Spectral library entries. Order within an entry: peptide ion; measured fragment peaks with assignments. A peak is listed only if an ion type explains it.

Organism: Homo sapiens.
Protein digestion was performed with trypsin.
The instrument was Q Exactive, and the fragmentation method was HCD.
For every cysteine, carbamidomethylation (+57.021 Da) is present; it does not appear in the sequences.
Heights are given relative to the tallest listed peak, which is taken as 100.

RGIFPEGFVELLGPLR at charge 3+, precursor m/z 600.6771
158.093 10 y1-17
175.118 92 y1
385.252 9 y3
425.246 8 y4-17
442.276 100 y4
474.282 13 b4
555.362 59 y5
668.441 24 y6
757.396 55 b7
797.488 34 y7
876.469 30 a8
896.559 8 y8
904.467 48 b8
1132.577 34 b10
Match confidence: 0.99

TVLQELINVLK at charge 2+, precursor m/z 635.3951
101.071 27 immonium Q
102.055 19 immonium E
129.103 29 y1-18
130.086 15 y1-17
147.113 32 y1
173.128 100 a2
201.123 65 b2
260.196 13 y2
314.208 6 b3
341.217 26 int. VLQ
359.265 4 y3
470.281 4 y8-17(2+)
473.307 7 y4
828.511 21 y7
939.547 6 y8-17
1069.650 14 y9
Match confidence: 0.99

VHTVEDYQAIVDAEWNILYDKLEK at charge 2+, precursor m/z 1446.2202
237.135 100 b2
258.144 22 y2-18
276.155 21 y2
313.187 17 int. QAI
338.182 45 b3
389.239 44 y3
517.332 40 y4
721.363 24 b13(2+)
844.383 17 b7
908.515 21 y7
1043.488 48 b9
1118.593 96 y9-17
1156.563 21 b10
1321.703 18 y10
1636.807 20 y13
1735.878 52 y14
Match confidence: 0.99